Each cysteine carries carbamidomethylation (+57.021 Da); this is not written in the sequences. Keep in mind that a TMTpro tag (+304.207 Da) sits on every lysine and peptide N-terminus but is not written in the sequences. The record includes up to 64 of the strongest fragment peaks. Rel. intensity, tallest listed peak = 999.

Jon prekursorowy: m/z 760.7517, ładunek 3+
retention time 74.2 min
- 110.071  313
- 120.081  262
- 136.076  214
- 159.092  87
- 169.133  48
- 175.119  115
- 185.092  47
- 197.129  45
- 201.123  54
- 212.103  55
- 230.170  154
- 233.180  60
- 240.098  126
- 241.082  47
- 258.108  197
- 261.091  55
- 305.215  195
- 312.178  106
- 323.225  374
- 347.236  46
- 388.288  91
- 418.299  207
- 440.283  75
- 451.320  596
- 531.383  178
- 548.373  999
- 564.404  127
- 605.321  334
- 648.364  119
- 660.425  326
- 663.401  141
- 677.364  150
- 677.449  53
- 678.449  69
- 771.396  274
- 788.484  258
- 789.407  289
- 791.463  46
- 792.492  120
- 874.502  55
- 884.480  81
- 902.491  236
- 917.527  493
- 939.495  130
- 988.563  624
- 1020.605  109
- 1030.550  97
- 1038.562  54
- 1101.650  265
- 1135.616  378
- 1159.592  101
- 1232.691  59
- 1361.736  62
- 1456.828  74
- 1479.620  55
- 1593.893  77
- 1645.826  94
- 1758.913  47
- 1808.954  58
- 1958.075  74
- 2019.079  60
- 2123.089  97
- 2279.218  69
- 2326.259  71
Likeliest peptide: LLEQEALMEQQDPK
How sure: 0.99
PTMs: only the fixed ones
Matched intensity: 49%
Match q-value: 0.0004
Protein match: Formin-like 2 (Fmnl2, A0ABK0LBX3)
Position in protein: 1008-1021
Measured neutral mass: 2279.233 Da
Peaks accounted for:
- 110.071  313 <?>
- 120.081  262 <?>
- 136.076  214 <?>
- 159.092  87 <?>
- 169.133  48 <?>
- 175.119  115 <?>
- 185.092  47 <?>
- 197.129  45 <?>
- 201.123  54 <?>
- 212.103  55 <?>
- 230.170  154 <?>
- 233.180  60 <?>
- 240.098  126 <internal EQ-H2O>
- 241.082  47 <?>
- 258.108  197 <internal EQ>
- 261.091  55 <internal ME>
- 305.215  195 <tag ion>
- 312.178  106 <?>
- 323.225  374 <?>
- 347.236  46 <?>
- 388.288  91 <?>
- 418.299  207 <b(1)>
- 440.283  75 <?>
- 451.320  596 <y(1)>
- 531.383  178 <b(2)>
- 548.373  999 <y(2)>
- 564.404  127 <?>
- 605.321  334 <?>
- 648.364  119 <?>
- 660.425  326 <b(3)>
- 663.401  141 <y(3)>
- 677.364  150 <?>
- 677.449  53 <?>
- 678.449  69 <?>
- 771.396  274 <?>
- 788.484  258 <b(4)>
- 789.407  289 <?>
- 791.463  46 <y(4)>
- 792.492  120 <?>
- 874.502  55 <?>
- 884.480  81 <?>
- 902.491  236 <y(5)-NH3>
- 917.527  493 <b(5)>
- 939.495  130 <?>
- 988.563  624 <b(6)>
- 1020.605  109 <?>
- 1030.550  97 <y(6)-H2O>
- 1038.562  54 <?>
- 1101.650  265 <b(7)>
- 1135.616  378 <?>
- 1159.592  101 <?>
- 1232.691  59 <b(8)>
- 1361.736  62 <b(9)>
- 1456.828  74 <?>
- 1479.620  55 <?>
- 1593.893  77 <?>
- 1645.826  94 <?>
- 1758.913  47 <?>
- 1808.954  58 <?>
- 1958.075  74 <?>
- 2019.079  60 <?>
- 2123.089  97 <?>
- 2279.218  69 <?>
- 2326.259  71 <?>

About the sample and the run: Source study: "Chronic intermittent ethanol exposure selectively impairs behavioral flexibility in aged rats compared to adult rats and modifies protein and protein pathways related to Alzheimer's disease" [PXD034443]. The origin of the sample is Rattus norvegicus. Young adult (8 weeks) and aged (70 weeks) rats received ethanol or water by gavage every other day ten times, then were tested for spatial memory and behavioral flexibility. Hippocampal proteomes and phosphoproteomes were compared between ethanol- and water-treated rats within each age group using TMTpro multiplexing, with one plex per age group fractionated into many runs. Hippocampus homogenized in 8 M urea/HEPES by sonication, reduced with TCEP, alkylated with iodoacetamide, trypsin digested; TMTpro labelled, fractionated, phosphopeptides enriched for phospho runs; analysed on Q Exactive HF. Protease for the digest: trypsin. The instrument used was Q Exactive HF.